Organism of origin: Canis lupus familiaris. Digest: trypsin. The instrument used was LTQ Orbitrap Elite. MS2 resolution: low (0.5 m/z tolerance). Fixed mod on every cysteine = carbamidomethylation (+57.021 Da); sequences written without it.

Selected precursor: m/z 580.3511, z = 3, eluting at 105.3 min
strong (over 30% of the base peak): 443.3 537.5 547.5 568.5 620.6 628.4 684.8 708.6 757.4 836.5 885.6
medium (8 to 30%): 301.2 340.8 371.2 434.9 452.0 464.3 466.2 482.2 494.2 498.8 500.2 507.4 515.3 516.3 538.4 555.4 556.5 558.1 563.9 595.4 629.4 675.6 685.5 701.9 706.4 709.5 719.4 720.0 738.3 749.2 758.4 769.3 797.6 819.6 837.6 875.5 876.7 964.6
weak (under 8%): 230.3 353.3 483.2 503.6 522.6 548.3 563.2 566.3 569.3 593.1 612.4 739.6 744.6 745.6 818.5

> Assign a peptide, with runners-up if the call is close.
ELKELIQKELTIGPK - confident

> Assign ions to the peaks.
301.2: y(3), 353.3: b(3)-H2O, 371.2: b(3), 443.3: y(8)++, 500.2: b(4), 507.4: y(9)++, 515.3: y(5), 516.3: y(5) M+1, 537.5: y(14)+++, 547.5: b(9)-H2O++, 563.9: y(10)++, 595.4: b(5)-H2O, 620.6: y(11)++, 628.4: y(6), 629.4: y(6) M+1, 684.8: y(12)++, 720.0: b(12)++, 749.2: y(13)++, 757.4: y(7), 758.4: y(7) M+1, 836.5: b(7)-H2O, 837.6: b(7)-H2O M+1, 885.6: y(8)

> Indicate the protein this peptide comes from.
S100 calcium binding protein A8 (S100A8, A0A8P0PL10), residues 192 to 206 (not unique: other genes encoding it, 1).

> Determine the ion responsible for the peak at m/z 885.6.
The m/z 885.6 peak is y(8), meaning the last 8 residues (KELTIGPK), charge 1+.

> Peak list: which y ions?
y3, y5, y6, y7, y8, y9, y10, y11, y12, y13 and y14.